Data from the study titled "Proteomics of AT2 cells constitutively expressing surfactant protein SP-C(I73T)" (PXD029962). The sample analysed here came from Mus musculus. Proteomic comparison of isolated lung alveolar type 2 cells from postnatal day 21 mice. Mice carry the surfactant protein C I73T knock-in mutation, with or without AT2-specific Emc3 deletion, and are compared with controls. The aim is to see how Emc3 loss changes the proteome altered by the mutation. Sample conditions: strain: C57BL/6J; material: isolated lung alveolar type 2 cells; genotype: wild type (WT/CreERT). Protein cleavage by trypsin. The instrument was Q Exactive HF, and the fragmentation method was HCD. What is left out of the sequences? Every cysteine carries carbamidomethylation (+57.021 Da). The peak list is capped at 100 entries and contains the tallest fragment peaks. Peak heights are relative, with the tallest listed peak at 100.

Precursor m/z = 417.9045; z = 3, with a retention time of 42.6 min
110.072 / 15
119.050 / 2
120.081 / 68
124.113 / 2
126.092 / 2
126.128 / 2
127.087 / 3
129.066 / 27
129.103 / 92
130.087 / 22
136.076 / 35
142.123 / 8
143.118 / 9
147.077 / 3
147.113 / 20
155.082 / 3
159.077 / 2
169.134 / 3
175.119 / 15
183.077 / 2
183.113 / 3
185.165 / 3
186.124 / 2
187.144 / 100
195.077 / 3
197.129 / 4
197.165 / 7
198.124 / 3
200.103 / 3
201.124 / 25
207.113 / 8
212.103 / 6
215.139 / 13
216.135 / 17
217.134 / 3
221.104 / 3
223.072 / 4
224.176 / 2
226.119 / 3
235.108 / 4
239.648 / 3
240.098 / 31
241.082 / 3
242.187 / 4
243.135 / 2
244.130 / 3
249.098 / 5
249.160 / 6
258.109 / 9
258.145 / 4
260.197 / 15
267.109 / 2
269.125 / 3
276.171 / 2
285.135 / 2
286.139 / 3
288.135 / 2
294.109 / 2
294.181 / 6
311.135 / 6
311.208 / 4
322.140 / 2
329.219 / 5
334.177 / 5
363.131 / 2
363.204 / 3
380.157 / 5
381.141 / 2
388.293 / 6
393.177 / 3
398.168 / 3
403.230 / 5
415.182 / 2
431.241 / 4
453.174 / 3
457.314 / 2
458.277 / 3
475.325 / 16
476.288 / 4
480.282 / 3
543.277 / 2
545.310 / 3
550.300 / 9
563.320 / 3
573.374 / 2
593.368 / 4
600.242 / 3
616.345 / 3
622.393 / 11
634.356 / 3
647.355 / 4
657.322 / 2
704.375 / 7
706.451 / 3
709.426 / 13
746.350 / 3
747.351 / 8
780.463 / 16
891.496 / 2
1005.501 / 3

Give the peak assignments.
[(147.11, "y1 +K"), (260.20, "y2 +L"), (388.29, "y3 +K"), (475.33, "y4 +S"), (622.39, "y5 +F"), (709.43, "y6 +S"), (780.46, "y7 +A"), (215.14, "b2 +TI"), (543.28, "b5 +EQA"), (129.10, "y1-H2O"), (130.09, "y1-NH3"), (242.19, "y2-H2O"), (457.31, "y4-H2O"), (891.50, "y8-NH3"), (197.13, "b2-H2O"), (187.14, "a2"), (311.21, "internal SKL-H2O"), (322.14, "internal SFS"), (329.22, "internal SKL"), (363.20, "internal FSK"), (393.18, "internal ASFS"), (476.29, "internal FSKL"), (120.08, "imm. F")]

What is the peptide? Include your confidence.
TIEQASFSKLK
Certainty: high
Lower-ranked matches: none

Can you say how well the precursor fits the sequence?
+3.7 ppm, based on a calculated m/z of 417.9030.